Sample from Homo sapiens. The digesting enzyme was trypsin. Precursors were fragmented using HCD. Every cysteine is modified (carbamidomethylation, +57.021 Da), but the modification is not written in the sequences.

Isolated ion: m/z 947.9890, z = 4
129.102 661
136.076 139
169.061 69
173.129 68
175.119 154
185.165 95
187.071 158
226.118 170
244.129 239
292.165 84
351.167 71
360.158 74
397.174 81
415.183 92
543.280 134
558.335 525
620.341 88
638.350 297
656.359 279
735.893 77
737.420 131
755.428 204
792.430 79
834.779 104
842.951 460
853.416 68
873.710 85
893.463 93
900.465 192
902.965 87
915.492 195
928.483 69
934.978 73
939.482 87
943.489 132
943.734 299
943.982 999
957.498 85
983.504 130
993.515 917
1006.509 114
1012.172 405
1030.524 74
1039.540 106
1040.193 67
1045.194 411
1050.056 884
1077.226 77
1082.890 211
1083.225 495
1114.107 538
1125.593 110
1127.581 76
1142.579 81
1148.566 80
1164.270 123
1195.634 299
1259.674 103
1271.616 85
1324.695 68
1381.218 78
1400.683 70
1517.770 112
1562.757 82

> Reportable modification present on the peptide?
Negative.

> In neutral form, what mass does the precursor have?
Applying (m/z − 1.00728) × 4 yields 3787.927 Da.

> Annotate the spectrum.
- 175.12: y1 +R
- 558.34: y5
- 915.49: y8 +EID
- 1030.52: y9 +D
- 735.89: y13 2+
- 792.43: y14 2+ +I
- 842.95: y15 2+ +T
- 900.47: y16 2+ +D
- 943.98: y17 2+ +S
- 993.52: y18 2+ +V
- 1050.06: y19 2+ +L
- 1114.11: y20 2+ +K
- 1195.63: y21 2+ +Y
- 1259.67: y22 2+ +Q
- 1381.22: y24 2+ +NE
- 1517.77: y27 2+ +SDA
- 1012.17: y27 3+
- 1045.19: y28 3+ +V
- 1082.89: y29 3+ +L
- 1125.59: y30 3+ +K
- 187.07: b2 +EG
- 415.18: b4 +LD
- 543.28: b5 +K
- 656.36: b6 +L
- 755.43: b7 +V
- 957.50: b9 +SD
- 1142.58: b11 +AN
- 1271.62: b12 +E
- 1562.76: b14 +QY
- 1039.54: b28 3+
- 934.98: y17-H2O 2+
- 169.06: b2-H2O
- 397.17: b4-H2O
- 638.35: b6-H2O
- 737.42: b7-H2O
- 939.48: b9-H2O
- 893.46: b16-H2O 2+
- 943.49: prec-H2O 4+
- 943.73: prec-NH3 4+
- 244.13: int DK
- 292.17: int YK
- 136.08: imm Y
- 1083.23: y29 3+ M+1

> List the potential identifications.
EGLDKLVSDANEQYKLVSDTIGQRVDEIDAAIQR (confidence 0.99)